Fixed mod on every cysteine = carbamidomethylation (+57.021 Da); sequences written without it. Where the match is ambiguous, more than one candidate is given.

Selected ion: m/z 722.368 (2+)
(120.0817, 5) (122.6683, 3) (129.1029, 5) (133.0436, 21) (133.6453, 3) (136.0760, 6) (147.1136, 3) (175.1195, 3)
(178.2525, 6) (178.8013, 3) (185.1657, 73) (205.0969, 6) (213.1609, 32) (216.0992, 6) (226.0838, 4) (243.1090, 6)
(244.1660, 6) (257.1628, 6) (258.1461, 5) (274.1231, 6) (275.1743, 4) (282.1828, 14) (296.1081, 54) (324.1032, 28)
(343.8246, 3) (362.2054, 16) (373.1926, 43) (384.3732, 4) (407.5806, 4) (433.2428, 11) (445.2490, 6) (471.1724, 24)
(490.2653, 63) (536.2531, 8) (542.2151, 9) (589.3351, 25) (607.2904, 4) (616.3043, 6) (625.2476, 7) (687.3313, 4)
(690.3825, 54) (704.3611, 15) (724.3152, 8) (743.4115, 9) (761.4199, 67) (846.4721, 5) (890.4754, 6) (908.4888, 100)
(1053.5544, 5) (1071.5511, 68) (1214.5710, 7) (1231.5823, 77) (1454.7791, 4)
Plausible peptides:
1) VICYFATVGASQK | 99%
PTMs: only the fixed ones | Matched intensity: 85% | Protein match: Myosin-1 (myo-1, P02567) | Location: 190-202 | Observed mass: 1442.721 Da | Order not fixed by the main ion series: V1-I2
Explained peaks:
- F immonium, 120.0817
- y1-H2O, 129.1029
- C(cam) immonium, 133.0436
- Y immonium, 136.0760
- y1, 147.1136
- a2, 185.1657
- b2, 213.1609
- internal-SQ, 216.0992
- y2-H2O, 257.1628
- y2-NH3, 258.1461
- internal-IC, 274.1231
- y2, 275.1743
- internal-CY-CO, 296.1081
- internal-CY, 324.1032
- y3, 362.2054
- b3, 373.1926
- y4, 433.2428
- internal-CYF, 471.1724
- y5, 490.2653
- b4, 536.2531
- y6, 589.3351
- y11-H2O++, 607.2904
- y7, 690.3825
- y8-H2O, 743.4115
- y8, 761.4199
- y9-H2O, 890.4754
- y9, 908.4888
- y10, 1071.5511
- y11, 1231.5823

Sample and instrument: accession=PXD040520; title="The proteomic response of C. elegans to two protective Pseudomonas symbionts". The sample is from Caenorhabditis elegans. About 1,500 worms per replicate were lysed with SDS/guanidinium buffer, sonicated with glass beads, reduced, alkylated and digested by SP3. Label-free DDA HCD nanoLC-MS/MS used a 2 h gradient on a 50 cm C18 column with an Orbitrap Fusion Lumos. Digestion of the proteins employed trypsin. Precursors were fragmented using HCD; instrument: Orbitrap Fusion Lumos.